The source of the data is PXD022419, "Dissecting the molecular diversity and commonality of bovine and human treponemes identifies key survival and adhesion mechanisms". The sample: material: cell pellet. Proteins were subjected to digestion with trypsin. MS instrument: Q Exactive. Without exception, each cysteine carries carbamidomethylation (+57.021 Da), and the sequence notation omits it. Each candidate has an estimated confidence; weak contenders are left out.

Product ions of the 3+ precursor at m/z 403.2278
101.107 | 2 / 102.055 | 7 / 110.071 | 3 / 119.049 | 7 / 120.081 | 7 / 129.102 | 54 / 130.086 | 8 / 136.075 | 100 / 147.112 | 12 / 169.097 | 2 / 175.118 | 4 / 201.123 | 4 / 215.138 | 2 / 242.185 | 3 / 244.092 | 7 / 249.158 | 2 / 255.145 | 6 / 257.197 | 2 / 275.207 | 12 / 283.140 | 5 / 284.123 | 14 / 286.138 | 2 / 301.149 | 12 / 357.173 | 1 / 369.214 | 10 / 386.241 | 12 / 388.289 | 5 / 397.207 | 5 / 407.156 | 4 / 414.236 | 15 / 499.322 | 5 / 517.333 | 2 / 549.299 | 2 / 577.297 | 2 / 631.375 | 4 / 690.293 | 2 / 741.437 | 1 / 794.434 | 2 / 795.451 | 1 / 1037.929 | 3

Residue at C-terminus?
Lysine [K].

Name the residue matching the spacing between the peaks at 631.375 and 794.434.
For a gap of 163.059, the match is tyrosine (Y), with residue mass 163.063.

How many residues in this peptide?
It has 10 residues.

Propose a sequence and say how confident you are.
{"KGDIYNEIKK": "firm, 99%"}

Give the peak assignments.
m/z 101.107: a1+
m/z 102.055: imm E
m/z 129.102: y1-H2O+
m/z 130.086: y1-NH3+
m/z 136.075: imm Y
m/z 147.112: y1+
m/z 169.097: b2-NH3+
m/z 242.185: internal-IK
m/z 244.092: internal-NE
m/z 257.197: y2-H2O+
m/z 275.207: y2+
m/z 283.140: b3-H2O+
m/z 284.123: b3-NH3+
m/z 286.138: internal-GDI
m/z 301.149: b3+
m/z 357.173: internal-NEI
m/z 386.241: a4+
m/z 388.289: y3+
m/z 397.207: b4-NH3+
m/z 407.156: internal-YNE
m/z 414.236: b4+
m/z 499.322: y4-H2O+
m/z 517.333: y4+
m/z 549.299: a5+
m/z 577.297: b5+
m/z 631.375: y5+
m/z 794.434: y6+

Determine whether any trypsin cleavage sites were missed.
2 skipped, after K1 and K9.

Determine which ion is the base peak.
The ion imm Y accounts for m/z 136.075: the immonium ion of tyrosine.

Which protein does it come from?
Outer membrane protein assembly factor BamA (HMPREF9195_01345, A0AA87NRY2, Treponema medium), residues 131 to 140.

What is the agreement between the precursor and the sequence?
Theory gives m/z 403.2276; the error is then +0.6 ppm.